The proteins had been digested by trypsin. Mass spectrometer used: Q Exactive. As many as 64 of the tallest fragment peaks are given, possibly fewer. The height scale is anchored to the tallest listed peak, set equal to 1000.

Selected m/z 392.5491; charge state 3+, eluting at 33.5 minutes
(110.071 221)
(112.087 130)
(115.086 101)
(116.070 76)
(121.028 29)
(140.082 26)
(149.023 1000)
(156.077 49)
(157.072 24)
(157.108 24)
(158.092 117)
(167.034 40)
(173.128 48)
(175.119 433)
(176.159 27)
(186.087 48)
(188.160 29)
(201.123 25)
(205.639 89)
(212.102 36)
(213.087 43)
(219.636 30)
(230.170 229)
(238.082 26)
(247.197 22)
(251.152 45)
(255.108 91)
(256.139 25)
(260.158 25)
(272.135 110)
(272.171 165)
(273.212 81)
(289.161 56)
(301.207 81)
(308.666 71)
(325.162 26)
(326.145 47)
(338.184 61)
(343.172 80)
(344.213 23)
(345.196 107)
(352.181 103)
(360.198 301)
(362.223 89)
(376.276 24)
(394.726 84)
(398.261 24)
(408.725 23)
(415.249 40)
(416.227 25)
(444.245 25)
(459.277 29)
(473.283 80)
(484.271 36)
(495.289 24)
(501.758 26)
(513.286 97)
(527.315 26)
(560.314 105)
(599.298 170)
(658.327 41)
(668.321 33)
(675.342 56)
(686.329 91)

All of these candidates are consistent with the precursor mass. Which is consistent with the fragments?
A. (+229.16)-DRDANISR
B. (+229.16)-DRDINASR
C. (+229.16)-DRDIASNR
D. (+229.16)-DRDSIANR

D, sequence (+229.16)-DRDSIANR.

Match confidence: 99%
Fragment assignments: imm R-NH3 = 112.087; y1-H2O = 157.108; y1-NH3 = 158.092; y1 = 175.119; tag ion = 230.170; b2++ = 251.152; y2-NH3 = 272.135; y2 = 289.161; b3++ = 308.666; y3-NH3 = 343.172; b1 = 345.196; b4++ = 352.181; y3 = 360.198; b5++ = 408.725; y7++ = 416.227; b6++ = 444.245; y4 = 473.283; b2-NH3 = 484.271; y5 = 560.314; b3-NH3 = 599.298; y6 = 675.342; b4-NH3 = 686.329